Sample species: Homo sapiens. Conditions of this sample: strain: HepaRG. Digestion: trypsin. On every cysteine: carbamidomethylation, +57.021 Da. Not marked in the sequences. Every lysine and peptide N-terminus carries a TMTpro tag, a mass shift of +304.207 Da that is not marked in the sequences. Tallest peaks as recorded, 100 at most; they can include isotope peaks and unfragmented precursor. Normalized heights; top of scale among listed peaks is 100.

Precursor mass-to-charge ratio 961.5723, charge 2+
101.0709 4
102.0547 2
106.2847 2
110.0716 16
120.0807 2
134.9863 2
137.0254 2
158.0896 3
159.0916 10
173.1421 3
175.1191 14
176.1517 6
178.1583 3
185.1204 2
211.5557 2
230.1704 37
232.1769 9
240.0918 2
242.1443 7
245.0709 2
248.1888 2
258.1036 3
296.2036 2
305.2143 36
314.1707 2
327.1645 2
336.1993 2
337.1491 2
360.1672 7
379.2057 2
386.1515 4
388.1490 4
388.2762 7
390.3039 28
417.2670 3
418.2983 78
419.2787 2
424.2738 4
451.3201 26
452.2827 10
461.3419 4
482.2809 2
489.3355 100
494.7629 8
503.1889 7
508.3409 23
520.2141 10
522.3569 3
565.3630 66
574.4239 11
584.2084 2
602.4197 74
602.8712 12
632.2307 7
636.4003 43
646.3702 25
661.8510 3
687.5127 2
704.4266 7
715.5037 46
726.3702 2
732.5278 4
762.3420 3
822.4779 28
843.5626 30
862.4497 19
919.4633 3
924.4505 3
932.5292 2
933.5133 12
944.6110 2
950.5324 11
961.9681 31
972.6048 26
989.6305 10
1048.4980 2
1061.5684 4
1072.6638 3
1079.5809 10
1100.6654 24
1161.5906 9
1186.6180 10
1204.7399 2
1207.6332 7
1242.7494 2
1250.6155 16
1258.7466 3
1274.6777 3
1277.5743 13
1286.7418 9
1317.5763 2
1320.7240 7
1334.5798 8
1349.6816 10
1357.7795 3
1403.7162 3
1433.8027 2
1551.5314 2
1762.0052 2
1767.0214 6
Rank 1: LALLQEQWAGGK
Confidence: 99%
Mods: only the fixed ones; Chemical formula: C76[13C]14H146N18[15N]4O23; Error: +0.9 ppm; Bonds covered: 11 of 11; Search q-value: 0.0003; Order not shown by the fragments: none
Explained peaks:
451.3201,y1
508.3409,y2
565.3630,y3
636.4003,y4
822.4779,y5
950.5324,y6
1079.5809,y7
1207.6332,y8
1320.7240,y9
1433.8027,y10
418.2983,b1
489.3355,b2
602.4197,b3
715.5037,b4
843.5626,b5
972.6048,b6
1100.6654,b7
1286.7418,b8
1357.7795,b9
933.5133,y6-NH3
1061.5684,y7-H2O
390.3039,a1
461.3419,a2
574.4239,a3
687.5127,a4
944.6110,a6
1072.6638,a7
1258.7466,a8
101.0709,Q immonium
102.0547,E immonium
159.0916,W immonium
305.2143,cleaved tag